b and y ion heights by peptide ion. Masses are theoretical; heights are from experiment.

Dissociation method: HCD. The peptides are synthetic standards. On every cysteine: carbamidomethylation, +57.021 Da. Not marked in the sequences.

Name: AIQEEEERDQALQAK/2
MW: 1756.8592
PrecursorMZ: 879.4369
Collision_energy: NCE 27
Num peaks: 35
147.113 36 y1
185.128 16 b2
218.150 82 y2
313.187 28 b3
346.208 51 y3
442.230 10 b4
459.293 35 y4
530.330 21 y5
571.272 6 b5
614.776 32 b10^2
650.294 73 b11^2
658.388 45 y6
658.826 24 y11^2
700.315 7 b6
706.836 28 b12^2
723.347 11 y12^2
770.866 25 b13^2
773.415 8 y7
787.376 65 y13^2
806.384 48 b14^2
829.357 9 b7
843.918 8 y14^2
929.516 18 y8
985.458 8 b8
1058.559 17 y9
1100.485 63 b9
1187.601 16 y10
1228.544 42 b10
1299.581 64 b11
1316.644 12 y11
1412.665 100 b12
1445.687 21 y12
1540.724 59 b13
1573.745 7 y13
1611.761 33 b14

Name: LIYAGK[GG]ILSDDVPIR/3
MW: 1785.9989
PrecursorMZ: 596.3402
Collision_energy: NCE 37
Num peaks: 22
175.119 23 y1
193.132 2 y3^2
227.175 41 b2
288.203 4 y2
385.256 79 y3
390.239 7 b3
461.276 3 b4
484.324 87 y4
599.351 38 y5
635.362 3 y10^2
663.872 2 y11^2
699.391 1 y12^2
714.378 25 y6
760.435 8 b6
780.923 1 y13^2
801.410 93 y7
873.519 2 b7
914.494 100 y8
1027.578 66 y9
1269.716 3 y10
1326.738 8 y11
1397.775 2 y12

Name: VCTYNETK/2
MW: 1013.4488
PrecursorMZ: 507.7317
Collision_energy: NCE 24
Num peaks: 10
147.113 4 y1
248.160 15 y2
260.106 62 b2
361.154 5 b3
377.203 4 y3
458.197 51 y7^2
491.246 5 y4
654.309 18 y5
755.357 100 y6
915.388 31 y7

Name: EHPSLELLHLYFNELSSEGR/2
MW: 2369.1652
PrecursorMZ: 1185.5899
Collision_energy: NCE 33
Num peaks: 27
175.119 12 y1
232.140 22 y2
267.109 63 b2
361.183 4 y3
364.162 9 b3
448.215 8 y4
451.194 7 b4
535.247 13 y5
564.278 8 b5
648.331 20 y6
693.320 25 b6
726.349 6 y12^2
777.374 8 y7
806.404 30 b7
891.417 15 y8
919.488 32 b8
961.986 12 b16^2
1038.485 36 y9
1052.539 100 y18^2
1056.547 13 b9
1121.069 6 y19^2
1169.631 12 b10
1201.548 72 y10
1314.632 59 y11
1451.691 55 y12
1564.775 17 y13
1677.859 3 y14